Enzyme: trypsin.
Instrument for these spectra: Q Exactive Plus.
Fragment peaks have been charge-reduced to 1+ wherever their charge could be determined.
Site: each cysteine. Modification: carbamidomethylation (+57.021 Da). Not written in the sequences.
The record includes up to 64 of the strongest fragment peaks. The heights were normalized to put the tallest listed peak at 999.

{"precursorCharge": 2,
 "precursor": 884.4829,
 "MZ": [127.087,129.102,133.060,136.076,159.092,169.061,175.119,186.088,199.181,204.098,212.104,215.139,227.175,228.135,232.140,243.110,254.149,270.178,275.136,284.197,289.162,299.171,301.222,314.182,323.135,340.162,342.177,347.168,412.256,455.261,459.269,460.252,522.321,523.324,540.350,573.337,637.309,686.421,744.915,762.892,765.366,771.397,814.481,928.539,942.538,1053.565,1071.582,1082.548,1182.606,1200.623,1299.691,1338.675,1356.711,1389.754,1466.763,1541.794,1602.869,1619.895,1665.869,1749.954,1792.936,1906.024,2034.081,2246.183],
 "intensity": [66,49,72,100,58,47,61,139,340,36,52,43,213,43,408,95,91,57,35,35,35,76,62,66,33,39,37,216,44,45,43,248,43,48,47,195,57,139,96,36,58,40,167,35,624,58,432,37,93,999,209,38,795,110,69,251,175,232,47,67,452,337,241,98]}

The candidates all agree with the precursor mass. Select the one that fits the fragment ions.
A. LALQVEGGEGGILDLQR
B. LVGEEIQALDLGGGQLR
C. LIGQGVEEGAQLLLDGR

C, sequence LIGQGVEEGAQLLLDGR. b and y ions matched to peaks: 2 for A, 3 for B and 18 for C.

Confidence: secure
Peak annotations: y1 at 175.119; internal GQ at 186.088; a2 at 199.181; b2 at 227.175; y2 at 232.140; internal GQG at 243.110; b3 at 284.197; internal IGQ at 299.171; internal GQGV at 342.177; y3 at 347.168; b4 at 412.256; y4 at 460.252; y5 at 573.337; y6 at 686.421; y15-NH3²⁺ at 762.892; y15²⁺ at 771.397; y7 at 814.481; y9 at 942.538; y10-H2O at 1053.565; y10 at 1071.582; b11 at 1082.548; y11-H2O at 1182.606; y11 at 1200.623; y12 at 1299.691; y13 at 1356.711; y14-H2O at 1466.763; y15 at 1541.794